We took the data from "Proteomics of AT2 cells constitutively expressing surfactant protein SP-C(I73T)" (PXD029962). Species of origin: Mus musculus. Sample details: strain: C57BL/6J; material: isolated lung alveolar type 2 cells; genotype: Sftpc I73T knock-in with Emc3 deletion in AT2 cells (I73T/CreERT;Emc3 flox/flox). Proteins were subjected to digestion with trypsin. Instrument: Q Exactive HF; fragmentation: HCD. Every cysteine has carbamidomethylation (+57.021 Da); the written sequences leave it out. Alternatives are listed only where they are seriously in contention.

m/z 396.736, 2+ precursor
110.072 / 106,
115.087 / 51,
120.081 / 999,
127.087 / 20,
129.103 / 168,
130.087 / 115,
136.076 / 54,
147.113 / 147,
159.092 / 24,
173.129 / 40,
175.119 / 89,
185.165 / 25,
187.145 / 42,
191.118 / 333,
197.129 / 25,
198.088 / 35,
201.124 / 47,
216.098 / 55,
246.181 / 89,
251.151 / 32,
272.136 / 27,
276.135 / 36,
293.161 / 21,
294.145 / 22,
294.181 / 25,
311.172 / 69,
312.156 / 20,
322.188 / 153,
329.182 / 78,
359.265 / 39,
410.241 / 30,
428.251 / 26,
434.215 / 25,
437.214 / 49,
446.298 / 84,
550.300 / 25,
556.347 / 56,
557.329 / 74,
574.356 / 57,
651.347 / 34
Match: AFQSLVK (prob. 99%)
Theoretical neutral mass: 791.4541 Da
Measured neutral mass: 791.457 Da
Residues the ladder does not order: A1-F2
Fragment assignments:
y1 147.113
y2 246.181
y3 359.265
y4 446.298
y5 574.356
y1-H2O 129.103
y1-NH3 130.087
y5-H2O 556.347
y5-NH3 557.329
a2 191.118
int(SL-CO) 173.129
int(QS-H2O) 198.088
int(SL) 201.124
int(QS) 216.098
int(FQ) 276.135
int(QSL-H2O) 311.172
int(QSL) 329.182
int(QSLV) 428.251
imm. F 120.081